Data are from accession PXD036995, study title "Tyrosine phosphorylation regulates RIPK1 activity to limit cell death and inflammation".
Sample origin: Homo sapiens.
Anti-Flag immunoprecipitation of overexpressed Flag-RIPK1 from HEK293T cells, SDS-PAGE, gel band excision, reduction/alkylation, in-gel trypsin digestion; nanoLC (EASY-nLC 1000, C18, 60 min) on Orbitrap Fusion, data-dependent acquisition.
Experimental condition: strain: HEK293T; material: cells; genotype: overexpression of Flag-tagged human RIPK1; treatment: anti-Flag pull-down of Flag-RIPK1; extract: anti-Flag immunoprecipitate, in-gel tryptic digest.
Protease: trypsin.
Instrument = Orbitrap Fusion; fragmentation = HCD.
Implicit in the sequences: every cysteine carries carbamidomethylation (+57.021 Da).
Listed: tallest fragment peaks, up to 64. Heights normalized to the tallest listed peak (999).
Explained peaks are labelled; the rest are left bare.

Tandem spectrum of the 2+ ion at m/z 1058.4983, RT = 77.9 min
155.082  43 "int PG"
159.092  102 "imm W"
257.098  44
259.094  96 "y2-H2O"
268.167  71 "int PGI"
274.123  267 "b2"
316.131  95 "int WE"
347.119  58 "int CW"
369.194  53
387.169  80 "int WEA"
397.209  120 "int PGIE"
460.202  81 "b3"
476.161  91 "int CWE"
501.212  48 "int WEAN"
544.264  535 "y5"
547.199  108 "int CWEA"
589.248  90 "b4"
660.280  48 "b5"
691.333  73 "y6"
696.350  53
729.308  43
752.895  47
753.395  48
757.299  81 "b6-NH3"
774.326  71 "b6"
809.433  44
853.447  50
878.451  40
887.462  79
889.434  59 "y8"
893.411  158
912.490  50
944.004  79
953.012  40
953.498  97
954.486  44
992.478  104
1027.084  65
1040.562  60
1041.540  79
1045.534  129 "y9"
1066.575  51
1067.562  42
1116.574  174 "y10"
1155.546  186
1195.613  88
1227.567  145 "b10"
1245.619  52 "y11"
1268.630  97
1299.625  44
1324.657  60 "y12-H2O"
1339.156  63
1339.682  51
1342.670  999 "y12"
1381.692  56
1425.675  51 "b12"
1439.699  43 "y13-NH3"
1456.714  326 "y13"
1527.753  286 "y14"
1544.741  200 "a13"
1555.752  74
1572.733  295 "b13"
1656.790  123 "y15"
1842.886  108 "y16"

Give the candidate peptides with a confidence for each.
LCWEANPEARPTFPGIEE
Est. probability: 99%

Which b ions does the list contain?
b2, b3, b4, b5, b6, b10, b12 and b13.

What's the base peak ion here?
m/z 1342.670 is y12: the last 12 residues (PEARPTFPGIEE), charge 1+.